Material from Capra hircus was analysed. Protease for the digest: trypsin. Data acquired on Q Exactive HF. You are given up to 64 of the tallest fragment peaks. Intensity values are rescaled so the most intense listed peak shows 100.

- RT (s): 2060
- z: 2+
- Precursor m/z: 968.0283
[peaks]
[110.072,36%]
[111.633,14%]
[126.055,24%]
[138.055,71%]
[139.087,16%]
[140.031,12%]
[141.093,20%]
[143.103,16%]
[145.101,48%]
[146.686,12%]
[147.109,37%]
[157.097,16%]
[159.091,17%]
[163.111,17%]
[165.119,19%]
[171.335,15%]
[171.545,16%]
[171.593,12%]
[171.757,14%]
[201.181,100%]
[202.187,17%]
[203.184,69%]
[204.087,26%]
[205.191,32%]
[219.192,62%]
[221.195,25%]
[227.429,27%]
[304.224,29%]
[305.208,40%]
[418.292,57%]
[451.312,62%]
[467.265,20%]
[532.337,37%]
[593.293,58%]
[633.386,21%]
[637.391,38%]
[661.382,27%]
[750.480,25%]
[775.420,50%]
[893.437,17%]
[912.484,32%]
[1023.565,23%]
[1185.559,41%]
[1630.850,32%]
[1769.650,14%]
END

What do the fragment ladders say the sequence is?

Given a precursor m/z of 968.0283 and a charge of 2+, the neutral mass equals 1934.042 Da.

From a start of water plus a proton (19.018), the y ions read from the C-terminal end:
y1 451.312: +432.294 = K(+304.21)
y2 637.391: +186.079 = W
y3 750.480: +113.089 = L/I
y(n) 1023.565: +273.085 = residues not identified by this step
Last y ion to MH+: 911.48 = residues not identified by this step

Stepping through the b ions from the N-terminus, beginning from a proton (1.007):
b1 418.292: +417.285 = L/I with the terminal +304.21
b2 532.337: +114.045 = N
b3 661.382: +129.045 = E
b4 775.420: +114.038 = N
b5 912.484: +137.064 = H

What the steps support is [iTRAQ8plex]-LNENH[gap 273.085]LWK[iTRAQ8plex]; they leave the rest open. L is written for L/I.

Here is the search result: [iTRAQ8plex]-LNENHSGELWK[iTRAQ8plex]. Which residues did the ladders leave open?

The gap of 273.085 is SGE, calculated 273.096.
Its calculated mass is 1934.047 Da, and the precursor gives 1934.042.

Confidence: 0.99
Marked peaks: 451.312 [y1], 637.391 [y2], 750.480 [y3], 1023.565 [y6], 418.292 [b1], 532.337 [b2], 661.382 [b3], 775.420 [b4], 912.484 [b5], 1185.559 [b8], 593.293 [b8^2], 633.386 [a3], 110.072 [Imm-H], 159.091 [Imm-W], 305.208 [intact tag]